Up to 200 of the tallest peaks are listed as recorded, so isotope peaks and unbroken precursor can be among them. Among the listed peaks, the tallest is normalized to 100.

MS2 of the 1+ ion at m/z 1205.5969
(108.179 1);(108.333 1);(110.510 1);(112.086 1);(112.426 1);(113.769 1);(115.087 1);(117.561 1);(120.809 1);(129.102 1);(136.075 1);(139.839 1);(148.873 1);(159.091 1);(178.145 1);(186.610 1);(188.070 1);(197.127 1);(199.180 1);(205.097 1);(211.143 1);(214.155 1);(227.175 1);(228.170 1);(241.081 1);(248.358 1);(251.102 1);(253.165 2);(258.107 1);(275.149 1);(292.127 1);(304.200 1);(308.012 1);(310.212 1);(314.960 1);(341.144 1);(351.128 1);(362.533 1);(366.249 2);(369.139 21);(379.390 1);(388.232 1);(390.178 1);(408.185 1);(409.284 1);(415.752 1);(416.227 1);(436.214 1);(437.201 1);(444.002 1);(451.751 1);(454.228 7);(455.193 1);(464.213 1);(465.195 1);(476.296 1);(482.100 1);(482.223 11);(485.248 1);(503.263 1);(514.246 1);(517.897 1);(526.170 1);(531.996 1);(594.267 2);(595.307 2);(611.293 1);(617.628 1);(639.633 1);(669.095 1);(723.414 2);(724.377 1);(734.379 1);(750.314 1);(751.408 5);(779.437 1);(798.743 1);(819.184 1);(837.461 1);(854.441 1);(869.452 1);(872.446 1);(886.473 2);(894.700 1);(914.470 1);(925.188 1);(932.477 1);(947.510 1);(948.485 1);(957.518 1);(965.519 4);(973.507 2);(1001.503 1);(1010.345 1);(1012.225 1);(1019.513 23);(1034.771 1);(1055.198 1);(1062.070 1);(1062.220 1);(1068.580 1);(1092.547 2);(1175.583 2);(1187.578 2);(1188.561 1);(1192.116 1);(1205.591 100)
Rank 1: [Gln->pyro-Glu]-QEQILRYSW (confident, 99%)
Mods: cyclisation to pyroglutamate on the N-terminus
Precursor mass error: +1.6 ppm
Bond coverage: 7 of 8
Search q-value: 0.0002
Source protein: Programmed cell death protein 2-like (PDCD2L, Q9BRP1)
Position in protein: 261-269
Organism: Homo sapiens
Measured neutral mass: 1204.590 Da
Interpreted peaks: 112.086 (imm R-NH3); 136.075 (imm Y); 159.091 (imm W); 199.180 (int(IL-CO)); 205.097 (y1); 227.175 (int(IL)); 241.081 (b2); 251.102 (int(YS)); 258.107 (int(EQ)); 292.127 (y2); 341.144 (a3); 369.139 (b3); 454.228 (a4); 455.193 (y3); 464.213 (b4-H2O); 465.195 (b4-NH3); 482.223 (b4); 594.267 (y4-NH3); 595.307 (b5); 611.293 (y4); 723.414 (a6); 724.377 (y5); 734.379 (b6-NH3); 751.408 (b6); 837.461 (y6); 886.473 (a7); 914.470 (b7); 947.510 (y7-H2O); 948.485 (y7-NH3); 965.519 (y7); 973.507 (a8); 1001.503 (b8); 1187.578 (parent-H2O); 1188.561 (parent-NH3); 1205.591 (parent)

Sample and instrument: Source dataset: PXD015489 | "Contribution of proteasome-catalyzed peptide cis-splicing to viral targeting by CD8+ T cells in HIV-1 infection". The sample originates from Homo sapiens. Conditions of this sample: strain: C8166; material: T cell line cells; treatment: uninfected; extract: HLA class I-bound peptides (W6/32 immunoprecipitation). Undigested sample; no protease applied. Mass spectrometer: Orbitrap Fusion Lumos.